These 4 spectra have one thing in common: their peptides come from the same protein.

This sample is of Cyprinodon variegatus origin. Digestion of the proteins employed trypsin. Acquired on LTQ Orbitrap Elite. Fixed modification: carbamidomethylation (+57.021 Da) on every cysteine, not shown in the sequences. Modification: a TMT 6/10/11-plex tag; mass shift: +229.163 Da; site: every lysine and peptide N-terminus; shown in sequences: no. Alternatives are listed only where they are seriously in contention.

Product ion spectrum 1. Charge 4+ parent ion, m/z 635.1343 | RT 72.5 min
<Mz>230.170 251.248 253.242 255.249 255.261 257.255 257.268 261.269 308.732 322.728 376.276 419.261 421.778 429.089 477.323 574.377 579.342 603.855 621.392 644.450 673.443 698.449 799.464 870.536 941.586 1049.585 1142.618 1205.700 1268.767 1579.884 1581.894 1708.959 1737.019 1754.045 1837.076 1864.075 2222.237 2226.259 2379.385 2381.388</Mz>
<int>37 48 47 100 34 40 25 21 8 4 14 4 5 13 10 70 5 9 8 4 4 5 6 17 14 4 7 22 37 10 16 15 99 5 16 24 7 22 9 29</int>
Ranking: {"GKPEAPKPEDQVPTK": "99%"}
Explained peaks: 230.170 (intact tag), 322.728 (b_2^2+), 376.276 (y_1), 477.323 (y_2), 574.377 (y_3), 644.450 (b_2), 673.443 (y_4), 698.449 (b_7^2+), 870.536 (b_4), 941.586 (b_5), 1142.618 (y_8), 1737.019 (b_10)

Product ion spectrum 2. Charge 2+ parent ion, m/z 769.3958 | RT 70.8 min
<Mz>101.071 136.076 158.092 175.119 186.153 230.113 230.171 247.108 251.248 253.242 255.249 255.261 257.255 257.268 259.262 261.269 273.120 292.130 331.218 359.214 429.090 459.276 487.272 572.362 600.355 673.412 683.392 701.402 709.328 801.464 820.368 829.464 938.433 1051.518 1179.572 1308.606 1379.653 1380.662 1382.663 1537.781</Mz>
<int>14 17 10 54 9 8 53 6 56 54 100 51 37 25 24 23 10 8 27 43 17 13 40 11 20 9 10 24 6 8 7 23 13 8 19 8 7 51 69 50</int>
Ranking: {"EQLTQYQQDR": "99%"}
Explained peaks: 101.071 (imm(Q)), 136.076 (imm(Y)), 158.092 (y_1-NH3), 175.119 (y_1), 230.171 (intact tag), 273.120 (y_2-NH3), 331.218 (a_1), 359.214 (b_1), 459.276 (a_2), 487.272 (b_2), 572.362 (a_3), 600.355 (b_3), 673.412 (a_4), 683.392 (b_4-H2O), 701.402 (b_4), 709.328 (y_5), 801.464 (a_5), 829.464 (b_5), 938.433 (y_7), 1051.518 (y_8), 1179.572 (y_9), 1537.781 (parent)

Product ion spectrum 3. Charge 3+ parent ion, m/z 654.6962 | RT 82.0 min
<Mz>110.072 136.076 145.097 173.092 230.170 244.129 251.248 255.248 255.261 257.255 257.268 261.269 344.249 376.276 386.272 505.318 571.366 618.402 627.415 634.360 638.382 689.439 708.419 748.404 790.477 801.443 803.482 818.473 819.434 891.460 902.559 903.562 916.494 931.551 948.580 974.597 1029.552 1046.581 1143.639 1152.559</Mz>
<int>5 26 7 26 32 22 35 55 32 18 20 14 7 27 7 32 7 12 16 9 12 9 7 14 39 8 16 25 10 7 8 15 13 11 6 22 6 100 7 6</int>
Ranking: {"RPTAYLDPANEEK": "99%"}
Explained peaks: 136.076 (imm(Y)), 145.097 (int TA-CO), 173.092 (int TA), 230.170 (intact tag), 376.276 (y_1), 386.272 (b_1), 505.318 (y_2), 634.360 (y_3), 638.382 (b_4-NH3), 748.404 (y_4), 790.477 (a_5), 801.443 (b_5-NH3), 818.473 (b_5), 819.434 (y_5), 903.562 (a_6), 916.494 (y_6), 931.551 (b_6), 1029.552 (b_7-NH3), 1046.581 (b_7), 1143.639 (b_8)

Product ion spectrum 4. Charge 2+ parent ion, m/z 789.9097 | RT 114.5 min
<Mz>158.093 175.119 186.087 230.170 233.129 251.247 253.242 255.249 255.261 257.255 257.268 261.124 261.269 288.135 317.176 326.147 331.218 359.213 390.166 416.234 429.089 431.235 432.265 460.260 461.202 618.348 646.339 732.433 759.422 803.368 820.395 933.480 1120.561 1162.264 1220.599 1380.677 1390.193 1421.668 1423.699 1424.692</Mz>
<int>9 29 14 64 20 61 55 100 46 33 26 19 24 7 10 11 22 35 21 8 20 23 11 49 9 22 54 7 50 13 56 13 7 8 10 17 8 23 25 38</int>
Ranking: {"ETWLPYEAGQR": "99%"}
Explained peaks: 158.093 (y_1-NH3), 175.119 (y_1), 230.170 (intact tag), 331.218 (a_1), 359.213 (b_1), 390.166 (int PYE), 431.235 (y_4), 432.265 (a_2), 460.260 (b_2), 461.202 (int PYEA), 618.348 (a_3), 646.339 (b_3), 759.422 (b_4), 803.368 (y_7-NH3), 820.395 (y_7), 933.480 (y_8), 1220.599 (y_10)

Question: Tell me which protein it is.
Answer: Desmoplakin a (A0A3Q2DHX6).